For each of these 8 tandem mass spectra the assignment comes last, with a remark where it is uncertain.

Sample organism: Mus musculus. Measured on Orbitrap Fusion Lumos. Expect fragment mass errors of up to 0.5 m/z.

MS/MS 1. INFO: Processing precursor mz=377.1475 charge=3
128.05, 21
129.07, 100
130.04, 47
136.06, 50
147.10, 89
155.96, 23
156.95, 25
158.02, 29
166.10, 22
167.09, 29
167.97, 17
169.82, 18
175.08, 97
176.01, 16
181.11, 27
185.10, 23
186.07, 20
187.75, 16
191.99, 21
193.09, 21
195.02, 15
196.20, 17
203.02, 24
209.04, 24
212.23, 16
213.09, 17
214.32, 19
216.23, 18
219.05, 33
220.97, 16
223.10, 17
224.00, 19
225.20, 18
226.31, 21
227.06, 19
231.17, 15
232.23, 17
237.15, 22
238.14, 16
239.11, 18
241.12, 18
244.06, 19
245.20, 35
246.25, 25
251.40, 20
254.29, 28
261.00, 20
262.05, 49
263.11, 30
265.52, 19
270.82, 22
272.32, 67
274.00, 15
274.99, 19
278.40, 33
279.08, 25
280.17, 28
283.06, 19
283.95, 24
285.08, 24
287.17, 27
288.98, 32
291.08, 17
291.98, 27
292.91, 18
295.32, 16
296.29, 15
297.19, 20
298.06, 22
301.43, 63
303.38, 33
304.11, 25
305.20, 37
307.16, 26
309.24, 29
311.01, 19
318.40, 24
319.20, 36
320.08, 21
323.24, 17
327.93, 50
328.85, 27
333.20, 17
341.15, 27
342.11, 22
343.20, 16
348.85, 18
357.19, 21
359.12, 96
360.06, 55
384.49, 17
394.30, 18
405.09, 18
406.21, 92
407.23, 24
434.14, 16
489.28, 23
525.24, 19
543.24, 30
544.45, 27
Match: S[Phospho]SSGSTHSGSR - about even, 40%; SS[Phospho]SGSTHSGSR - less likely, 35%; SSS[Phospho]GSTHSGSR - less likely, 20%
These differ only in where the modification sits.
Annotated peaks for the leading candidate: y1 = 175.08; a2 = 227.06; y2 = 262.05; y5++ = 272.32; y3 = 319.20; y4 = 406.21; y4 isotope = 407.23; y5 = 543.24

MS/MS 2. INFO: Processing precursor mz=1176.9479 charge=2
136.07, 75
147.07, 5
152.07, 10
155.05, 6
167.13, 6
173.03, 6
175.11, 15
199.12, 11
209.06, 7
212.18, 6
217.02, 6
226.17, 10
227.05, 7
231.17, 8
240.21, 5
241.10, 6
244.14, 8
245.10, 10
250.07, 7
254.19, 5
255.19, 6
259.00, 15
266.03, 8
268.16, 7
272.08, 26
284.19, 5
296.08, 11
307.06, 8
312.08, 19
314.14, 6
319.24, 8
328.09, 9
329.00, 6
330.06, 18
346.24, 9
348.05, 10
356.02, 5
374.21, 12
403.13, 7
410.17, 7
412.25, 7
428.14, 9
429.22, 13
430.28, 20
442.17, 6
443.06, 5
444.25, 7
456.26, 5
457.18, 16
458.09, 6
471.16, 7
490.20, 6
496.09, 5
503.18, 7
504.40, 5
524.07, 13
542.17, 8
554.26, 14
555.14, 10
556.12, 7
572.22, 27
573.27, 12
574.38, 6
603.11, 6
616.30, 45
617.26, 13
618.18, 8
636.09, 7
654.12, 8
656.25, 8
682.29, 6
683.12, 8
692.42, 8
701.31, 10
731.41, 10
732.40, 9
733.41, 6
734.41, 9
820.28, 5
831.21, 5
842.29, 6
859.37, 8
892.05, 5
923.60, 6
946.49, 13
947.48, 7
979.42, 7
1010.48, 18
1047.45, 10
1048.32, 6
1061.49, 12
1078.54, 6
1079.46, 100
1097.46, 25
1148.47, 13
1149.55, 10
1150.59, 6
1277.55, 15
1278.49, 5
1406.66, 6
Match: EFS[Phospho]EDEEEETTSQDWGTPR with an M+1 precursor - almost certain, 99%
Residues the ladder does not order: E1-S3, E4-E8, G16-T17
Annotated peaks: y1 = 175.11; y2-H2O = 254.19; y2-NH3 = 255.19; b2-H2O = 259.00; y2 = 272.08; b3-H3PO4 = 346.24; y4-H2O = 412.25; y4 = 430.28; b3 = 444.25; y5 = 616.30; y5 isotope = 617.26; y6 = 731.41; y7-NH3 = 842.29; y7 = 859.37; y8 = 946.49; y8 isotope = 947.48; y9 = 1047.45; y9 isotope = 1048.32; y10 = 1148.47; y10 isotope = 1149.55; y11 = 1277.55; y11 isotope = 1278.49

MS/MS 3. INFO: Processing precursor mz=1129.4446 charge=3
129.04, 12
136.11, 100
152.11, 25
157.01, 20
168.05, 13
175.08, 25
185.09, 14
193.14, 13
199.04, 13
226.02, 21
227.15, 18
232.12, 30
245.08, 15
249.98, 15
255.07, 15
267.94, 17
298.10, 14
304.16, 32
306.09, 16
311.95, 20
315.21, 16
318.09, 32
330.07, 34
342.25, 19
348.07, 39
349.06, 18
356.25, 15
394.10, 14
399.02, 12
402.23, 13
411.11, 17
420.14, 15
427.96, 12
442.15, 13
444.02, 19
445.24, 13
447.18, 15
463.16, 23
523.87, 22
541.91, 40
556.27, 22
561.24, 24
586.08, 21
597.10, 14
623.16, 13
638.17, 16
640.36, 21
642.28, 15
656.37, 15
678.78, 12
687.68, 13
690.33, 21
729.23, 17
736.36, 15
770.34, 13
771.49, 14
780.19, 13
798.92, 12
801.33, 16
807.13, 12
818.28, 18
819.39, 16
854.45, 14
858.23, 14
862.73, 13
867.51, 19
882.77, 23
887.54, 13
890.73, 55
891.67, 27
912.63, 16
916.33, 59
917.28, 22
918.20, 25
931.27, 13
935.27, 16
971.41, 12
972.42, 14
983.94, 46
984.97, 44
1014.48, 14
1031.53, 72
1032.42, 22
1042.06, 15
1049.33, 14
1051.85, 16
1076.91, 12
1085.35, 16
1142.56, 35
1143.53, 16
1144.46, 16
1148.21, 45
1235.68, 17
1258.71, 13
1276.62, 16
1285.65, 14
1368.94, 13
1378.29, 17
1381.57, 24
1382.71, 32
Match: none found

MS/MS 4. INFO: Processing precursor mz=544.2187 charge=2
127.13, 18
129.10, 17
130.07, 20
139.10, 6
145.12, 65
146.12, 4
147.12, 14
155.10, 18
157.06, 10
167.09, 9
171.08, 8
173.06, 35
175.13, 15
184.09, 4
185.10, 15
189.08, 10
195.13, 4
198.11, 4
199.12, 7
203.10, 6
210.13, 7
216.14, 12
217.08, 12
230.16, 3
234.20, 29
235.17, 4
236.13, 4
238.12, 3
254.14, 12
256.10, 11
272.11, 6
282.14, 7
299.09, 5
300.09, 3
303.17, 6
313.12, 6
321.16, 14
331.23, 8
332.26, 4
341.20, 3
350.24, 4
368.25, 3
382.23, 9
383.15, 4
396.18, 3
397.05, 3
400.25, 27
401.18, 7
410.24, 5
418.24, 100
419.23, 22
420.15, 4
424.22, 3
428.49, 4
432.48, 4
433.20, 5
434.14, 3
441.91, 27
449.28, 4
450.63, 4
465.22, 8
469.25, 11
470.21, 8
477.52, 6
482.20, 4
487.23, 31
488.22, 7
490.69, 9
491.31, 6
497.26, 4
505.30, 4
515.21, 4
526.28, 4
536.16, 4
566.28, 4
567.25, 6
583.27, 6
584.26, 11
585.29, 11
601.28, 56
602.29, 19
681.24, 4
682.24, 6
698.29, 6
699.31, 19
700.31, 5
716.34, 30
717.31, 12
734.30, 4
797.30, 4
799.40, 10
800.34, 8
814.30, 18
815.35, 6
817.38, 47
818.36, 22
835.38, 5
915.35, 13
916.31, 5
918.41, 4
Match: ATTDNS[Phospho]PSSK - almost certain, 99%
Mass error: -0.2 ppm
Residues the ladder does not order: A1-T2, N5-S6
Annotated peaks: y1-H2O = 129.10; y1-NH3 = 130.07; a2 = 145.12; y1 = 147.12; b2-H2O = 155.10; b2 = 173.06; y2-H2O = 216.14; y2-NH3 = 217.08; y2 = 234.20; b3-H2O = 256.10; y3-H2O = 303.17; y3 = 321.16; y4-H2O = 400.25; y4 = 418.24; y4 isotope = 419.23; y5-H3PO4 = 487.23; y5-H3PO4 isotope = 488.22; y5-H2O = 567.25; y6-H3PO4 = 601.28; y6-H3PO4 isotope = 602.29; y6-H2O = 681.24; y6-NH3 = 682.24; y6 = 699.31; y6 isotope = 700.31; y7-H3PO4 = 716.34; y7-H3PO4 isotope = 717.31; y7-NH3 = 797.30; y7 = 814.30; y7 isotope = 815.35; y8-H3PO4 = 817.38; y8-H3PO4 isotope = 818.36; y8 = 915.35; y8 isotope = 916.31; y9-H3PO4 = 918.41

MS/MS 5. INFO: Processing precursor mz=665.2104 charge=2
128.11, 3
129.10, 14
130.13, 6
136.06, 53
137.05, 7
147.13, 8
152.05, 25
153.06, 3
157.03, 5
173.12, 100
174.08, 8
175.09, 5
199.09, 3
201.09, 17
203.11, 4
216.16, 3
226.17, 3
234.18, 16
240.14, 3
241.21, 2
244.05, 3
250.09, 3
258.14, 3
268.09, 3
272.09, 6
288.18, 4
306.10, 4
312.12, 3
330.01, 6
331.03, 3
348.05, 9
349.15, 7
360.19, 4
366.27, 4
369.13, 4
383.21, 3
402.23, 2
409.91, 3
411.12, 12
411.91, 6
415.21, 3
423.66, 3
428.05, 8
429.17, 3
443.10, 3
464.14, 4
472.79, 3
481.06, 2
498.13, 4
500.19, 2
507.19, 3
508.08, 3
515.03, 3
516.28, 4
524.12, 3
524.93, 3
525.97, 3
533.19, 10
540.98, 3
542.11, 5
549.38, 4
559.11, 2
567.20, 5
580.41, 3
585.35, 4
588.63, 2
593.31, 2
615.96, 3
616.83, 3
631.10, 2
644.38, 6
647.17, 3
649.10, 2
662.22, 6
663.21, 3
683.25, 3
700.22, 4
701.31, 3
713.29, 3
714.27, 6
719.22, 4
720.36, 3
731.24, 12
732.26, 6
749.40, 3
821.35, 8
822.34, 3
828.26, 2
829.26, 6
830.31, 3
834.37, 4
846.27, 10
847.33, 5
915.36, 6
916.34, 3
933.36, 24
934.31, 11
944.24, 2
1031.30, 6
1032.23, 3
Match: SLSDS[Phospho]ES[Phospho]DDSK - about even, 60%; SLS[Phospho]DSES[Phospho]DDSK - less likely, 35%
These differ only in where the modification sits.
Annotated peaks for the leading candidate: y1-H2O = 129.10; y1 = 147.13; a2 = 173.12; b2 = 201.09; y2-H2O = 216.16; y2 = 234.18; b3 = 288.18; y5-H3PO4 = 533.19; y5 = 631.10; y6-H3PO4 = 662.22; y6-H3PO4 isotope = 663.21; y7-H3PO4 = 829.26; y7-H3PO4 isotope = 830.31; y8-H3PO4 = 944.24; y9-H3PO4 = 1031.30; y9-H3PO4 isotope = 1032.23

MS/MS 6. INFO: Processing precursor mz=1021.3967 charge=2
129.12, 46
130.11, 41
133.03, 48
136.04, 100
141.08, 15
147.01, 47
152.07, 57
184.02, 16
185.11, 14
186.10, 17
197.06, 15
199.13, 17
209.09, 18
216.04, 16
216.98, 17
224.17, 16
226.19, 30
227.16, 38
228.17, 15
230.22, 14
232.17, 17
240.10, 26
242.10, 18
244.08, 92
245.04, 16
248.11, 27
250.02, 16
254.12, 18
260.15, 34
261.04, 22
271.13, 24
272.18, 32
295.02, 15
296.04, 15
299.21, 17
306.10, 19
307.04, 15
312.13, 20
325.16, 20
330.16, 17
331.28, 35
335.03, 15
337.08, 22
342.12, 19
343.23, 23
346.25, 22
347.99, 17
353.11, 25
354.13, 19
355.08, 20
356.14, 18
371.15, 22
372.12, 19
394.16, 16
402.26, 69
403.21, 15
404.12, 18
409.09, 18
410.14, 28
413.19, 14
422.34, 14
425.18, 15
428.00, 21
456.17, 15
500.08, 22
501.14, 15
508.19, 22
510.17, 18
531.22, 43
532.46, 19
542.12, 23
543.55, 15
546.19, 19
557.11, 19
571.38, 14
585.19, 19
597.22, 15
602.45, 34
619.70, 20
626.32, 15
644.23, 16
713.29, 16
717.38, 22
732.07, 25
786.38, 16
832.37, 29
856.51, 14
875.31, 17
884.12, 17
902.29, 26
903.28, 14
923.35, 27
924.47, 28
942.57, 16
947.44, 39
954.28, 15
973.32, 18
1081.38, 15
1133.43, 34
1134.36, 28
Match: DQQPSGS[Phospho]EGEDDDAEAALK - about even, 55%; DQQPS[Phospho]GSEGEDDDAEAALK - about even, 45%
These differ only in where the modification sits.
Annotated peaks for the leading candidate: y1-H2O = 129.12; y1 = 147.01; a2 = 216.04; b2 = 244.08; y2 = 260.15; y3 = 331.28; b3-NH3 = 355.08; b3 = 372.12; y4 = 402.26; y4 isotope = 403.21; y5 = 531.22; y6 = 602.45; y7 = 717.38; y8 = 832.37; y9 = 947.44; y11 = 1133.43; y11 isotope = 1134.36

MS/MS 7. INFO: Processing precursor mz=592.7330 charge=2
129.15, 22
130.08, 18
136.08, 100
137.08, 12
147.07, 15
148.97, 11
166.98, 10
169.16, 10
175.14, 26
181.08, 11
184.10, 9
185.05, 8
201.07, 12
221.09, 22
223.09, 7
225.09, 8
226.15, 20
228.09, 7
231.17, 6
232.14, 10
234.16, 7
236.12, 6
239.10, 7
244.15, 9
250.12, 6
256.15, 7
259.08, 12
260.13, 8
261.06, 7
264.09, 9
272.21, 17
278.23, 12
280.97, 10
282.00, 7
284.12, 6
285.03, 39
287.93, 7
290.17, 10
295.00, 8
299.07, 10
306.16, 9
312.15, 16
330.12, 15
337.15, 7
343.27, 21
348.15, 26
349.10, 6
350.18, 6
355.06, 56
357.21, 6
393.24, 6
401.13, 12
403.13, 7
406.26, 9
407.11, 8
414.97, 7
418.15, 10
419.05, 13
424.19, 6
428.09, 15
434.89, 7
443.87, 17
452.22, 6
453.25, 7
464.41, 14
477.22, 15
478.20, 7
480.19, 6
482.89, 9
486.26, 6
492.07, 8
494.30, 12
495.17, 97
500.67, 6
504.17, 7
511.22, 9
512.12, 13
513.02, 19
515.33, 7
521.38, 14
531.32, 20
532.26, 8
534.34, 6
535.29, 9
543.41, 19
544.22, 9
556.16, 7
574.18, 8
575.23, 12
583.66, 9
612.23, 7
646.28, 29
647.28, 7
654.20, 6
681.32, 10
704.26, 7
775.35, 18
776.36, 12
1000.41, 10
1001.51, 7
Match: NS[Phospho]QEDLQDR - almost certain, 99%
Mass error: +0.7 ppm
Residues the ladder does not order: N1-S2
Annotated peaks: y1 = 175.14; b2-H3PO4 = 184.10; b2-H2O = 264.09; y2 = 290.17; b3-H3PO4 = 312.15; b3-NH3 = 393.24; y3 = 418.15; y7++ = 452.22; y4 = 531.32; y4 isotope = 532.26; b5-H3PO4 = 556.16; precursor-H2O++ = 583.66; y5 = 646.28; y5 isotope = 647.28; b5 = 654.20; y6 = 775.35

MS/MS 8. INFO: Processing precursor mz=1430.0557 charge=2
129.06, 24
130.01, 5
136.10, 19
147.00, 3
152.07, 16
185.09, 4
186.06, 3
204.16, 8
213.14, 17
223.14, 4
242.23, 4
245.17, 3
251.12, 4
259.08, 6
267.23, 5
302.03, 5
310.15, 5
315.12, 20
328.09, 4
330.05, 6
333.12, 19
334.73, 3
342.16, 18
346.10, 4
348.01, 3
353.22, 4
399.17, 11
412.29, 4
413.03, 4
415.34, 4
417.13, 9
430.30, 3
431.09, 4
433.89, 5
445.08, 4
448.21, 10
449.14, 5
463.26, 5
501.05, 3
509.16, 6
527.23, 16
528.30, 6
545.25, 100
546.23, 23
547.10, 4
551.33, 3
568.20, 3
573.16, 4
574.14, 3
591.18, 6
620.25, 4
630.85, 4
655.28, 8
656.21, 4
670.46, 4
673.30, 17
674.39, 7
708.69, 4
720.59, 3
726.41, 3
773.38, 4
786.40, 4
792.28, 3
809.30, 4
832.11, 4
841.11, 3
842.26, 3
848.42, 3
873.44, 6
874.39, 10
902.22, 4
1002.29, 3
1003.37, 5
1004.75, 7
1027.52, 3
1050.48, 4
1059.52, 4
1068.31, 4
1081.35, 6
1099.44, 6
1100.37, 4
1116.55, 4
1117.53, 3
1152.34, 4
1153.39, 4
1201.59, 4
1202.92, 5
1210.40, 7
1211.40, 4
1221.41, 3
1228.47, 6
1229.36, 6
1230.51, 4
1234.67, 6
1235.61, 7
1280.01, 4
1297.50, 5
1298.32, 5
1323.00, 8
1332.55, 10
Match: no peptide assigned